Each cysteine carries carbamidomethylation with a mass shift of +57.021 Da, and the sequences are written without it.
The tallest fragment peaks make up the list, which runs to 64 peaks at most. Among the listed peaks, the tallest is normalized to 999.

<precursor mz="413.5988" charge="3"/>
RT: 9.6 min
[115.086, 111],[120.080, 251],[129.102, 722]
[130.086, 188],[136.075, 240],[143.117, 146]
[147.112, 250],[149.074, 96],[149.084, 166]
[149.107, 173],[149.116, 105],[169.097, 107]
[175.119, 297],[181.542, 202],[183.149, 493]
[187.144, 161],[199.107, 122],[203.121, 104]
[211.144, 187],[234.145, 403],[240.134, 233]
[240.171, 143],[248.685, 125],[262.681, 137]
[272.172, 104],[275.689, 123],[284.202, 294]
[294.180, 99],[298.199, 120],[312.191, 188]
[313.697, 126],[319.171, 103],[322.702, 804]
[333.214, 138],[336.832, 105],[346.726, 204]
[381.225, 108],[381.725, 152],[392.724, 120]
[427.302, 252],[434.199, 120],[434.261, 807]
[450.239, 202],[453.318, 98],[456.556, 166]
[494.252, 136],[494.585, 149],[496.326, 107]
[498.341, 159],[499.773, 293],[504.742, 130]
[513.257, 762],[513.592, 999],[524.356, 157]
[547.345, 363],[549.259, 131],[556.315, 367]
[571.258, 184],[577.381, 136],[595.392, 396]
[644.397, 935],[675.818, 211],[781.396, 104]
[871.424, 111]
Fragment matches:
b2++ 129.102
y1-NH3 130.086
y1 147.112
y2 234.145
int(PAA) 240.134
b2-NH3 240.171
b5++ 262.681
int(PIT-H2O) 294.180
b6++ 298.199
int(PIT) 312.191
y6-H2O++ 313.697
y6++ 322.702
y3 333.214
b7++ 346.726
y4 434.261
b4 453.318
b5 524.356
y5 547.345
b6-H2O 577.381
b6 595.392
y6 644.397
Ranking:
#1 KKVPAAPITVSK | 99%
Modifications: none; Matched intensity: 43%; Bonds covered: 9 of 11; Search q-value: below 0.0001; Neutral mass: 1237.775 Da; Residues the ladder does not order: V3-P4

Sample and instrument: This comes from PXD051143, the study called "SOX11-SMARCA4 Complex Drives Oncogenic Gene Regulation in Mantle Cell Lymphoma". This one is from Homo sapiens. Sample conditions: strain: JVM2; material: nuclear protein extract; genotype: BioID2-SOX11 fusion; treatment: doxycycline 0.1 ug/mL and biotin 50 uM; time: 24 h; extract: streptavidin pull-down of biotinylated proteins. Cleaved with trypsin. Instrument: Orbitrap Fusion Lumos, HCD.